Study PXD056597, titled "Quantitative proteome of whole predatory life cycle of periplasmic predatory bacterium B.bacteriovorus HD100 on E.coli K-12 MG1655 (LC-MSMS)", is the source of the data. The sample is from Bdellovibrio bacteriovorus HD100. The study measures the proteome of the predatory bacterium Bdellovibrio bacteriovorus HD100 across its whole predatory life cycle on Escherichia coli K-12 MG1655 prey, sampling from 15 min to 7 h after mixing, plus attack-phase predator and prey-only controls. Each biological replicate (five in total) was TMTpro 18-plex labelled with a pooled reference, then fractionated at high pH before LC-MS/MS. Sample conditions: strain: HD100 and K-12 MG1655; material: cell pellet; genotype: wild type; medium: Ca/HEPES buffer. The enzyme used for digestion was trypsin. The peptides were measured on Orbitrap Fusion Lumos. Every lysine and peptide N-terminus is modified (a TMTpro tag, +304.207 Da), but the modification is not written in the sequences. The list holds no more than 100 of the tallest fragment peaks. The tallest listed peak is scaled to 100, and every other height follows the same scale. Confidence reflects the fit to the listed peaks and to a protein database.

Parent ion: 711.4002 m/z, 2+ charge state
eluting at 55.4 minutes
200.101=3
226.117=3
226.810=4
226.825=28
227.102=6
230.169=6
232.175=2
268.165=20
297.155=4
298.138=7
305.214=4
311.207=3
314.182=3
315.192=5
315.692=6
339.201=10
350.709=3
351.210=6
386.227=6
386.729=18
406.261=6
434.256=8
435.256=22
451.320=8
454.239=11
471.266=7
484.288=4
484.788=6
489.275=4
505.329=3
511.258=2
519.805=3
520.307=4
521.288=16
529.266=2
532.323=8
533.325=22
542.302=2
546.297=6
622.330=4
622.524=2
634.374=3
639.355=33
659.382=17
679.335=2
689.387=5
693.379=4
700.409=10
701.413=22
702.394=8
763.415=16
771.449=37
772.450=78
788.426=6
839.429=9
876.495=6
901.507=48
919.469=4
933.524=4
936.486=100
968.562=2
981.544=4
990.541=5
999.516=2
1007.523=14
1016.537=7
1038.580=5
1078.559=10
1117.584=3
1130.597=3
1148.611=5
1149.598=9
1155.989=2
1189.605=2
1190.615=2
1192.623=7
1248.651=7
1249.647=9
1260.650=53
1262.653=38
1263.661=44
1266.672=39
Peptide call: TDLELGGTGVR
Match confidence: 0.99
PTMs: only the fixed ones
Formula: C54[13C]7H105N15[15N]2O21
Mass error: +0.8 ppm
Backbone bonds with an ion: 8 of 10
Protein: Putative Flp pilus-assembly TadG-like N-terminal domain-containing protein (Bd0148, Q6MRD9)
Position in protein: 716-726
Observed mass: 1420.786 Da
Order not fixed by the main ion series: T8-G9, V10-R11
Peak annotations: 901.507 y9, 659.382 y7, 763.415 b4, 521.288 b2, 702.394 prec-18(2+), 471.266 y5-18, 1016.537 y10, 546.297 y6, 406.261 b1, 876.495 b5, 788.426 y8, 1148.611 b9, 990.541 b7, 305.214 intact tag, 933.524 b6, 489.275 y5, 634.374 b3, 1130.597 b9-18, 314.182 y3-17, 999.516 y10-17, 529.266 y6-17